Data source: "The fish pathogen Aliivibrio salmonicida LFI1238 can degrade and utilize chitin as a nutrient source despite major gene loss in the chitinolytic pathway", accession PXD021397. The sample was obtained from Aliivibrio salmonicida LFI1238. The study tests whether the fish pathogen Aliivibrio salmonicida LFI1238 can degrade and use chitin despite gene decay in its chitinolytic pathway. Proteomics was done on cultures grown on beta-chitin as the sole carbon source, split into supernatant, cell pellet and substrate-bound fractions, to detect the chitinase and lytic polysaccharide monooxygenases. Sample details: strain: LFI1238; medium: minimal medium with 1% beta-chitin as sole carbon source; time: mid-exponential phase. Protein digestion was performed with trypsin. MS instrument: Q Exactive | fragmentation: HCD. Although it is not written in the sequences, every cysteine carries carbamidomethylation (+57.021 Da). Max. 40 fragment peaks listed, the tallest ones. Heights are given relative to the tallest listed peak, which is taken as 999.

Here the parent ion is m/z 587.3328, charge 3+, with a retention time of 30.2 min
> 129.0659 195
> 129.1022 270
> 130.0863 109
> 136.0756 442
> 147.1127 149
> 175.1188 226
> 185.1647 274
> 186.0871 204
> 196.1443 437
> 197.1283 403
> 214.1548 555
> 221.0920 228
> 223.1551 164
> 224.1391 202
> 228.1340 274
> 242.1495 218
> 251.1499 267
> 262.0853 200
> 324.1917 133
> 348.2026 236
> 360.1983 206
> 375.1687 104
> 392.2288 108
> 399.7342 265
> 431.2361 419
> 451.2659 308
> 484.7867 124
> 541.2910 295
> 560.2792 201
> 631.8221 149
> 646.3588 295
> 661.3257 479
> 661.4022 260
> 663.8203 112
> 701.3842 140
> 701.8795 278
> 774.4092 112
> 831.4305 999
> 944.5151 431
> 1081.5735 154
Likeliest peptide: QIVQPLHLGITEAGGAR (very high, 99%)
Mods: none
Theoretical neutral mass: 1758.9741 Da
Mass error: +1.4 ppm
Cleavages seen: 11 of 16
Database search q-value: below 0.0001
Protein match: 4-hydroxy-3-methylbut-2-en-1-yl diphosphate synthase (flavodoxin) (ispG, B6EGY7)
Species: Aliivibrio salmonicida
Annotated peaks:
831.4305	y9
214.1548	a2
661.3257	y7
944.5151	y10
431.2361	y5
451.2659	b4-H2O
646.3588	y13++
541.2910	y11++
701.8795	y14-NH3++
228.1340	int(VQ)
251.1499	int(LH)
399.7342	b7-H2O++
661.4022	b6-H2O
348.2026	int(PLH)
175.1188	y1
242.1495	b2
360.1983	y4
186.0871	int(AGG)
224.1391	b2-H2O
560.2792	y6
129.0659	int(AG)
223.1551	int(LH-CO)
1081.5735	y11
701.3842	y14-H2O++
324.1917	b3-NH3
484.7867	b9-H2O++
774.4092	y8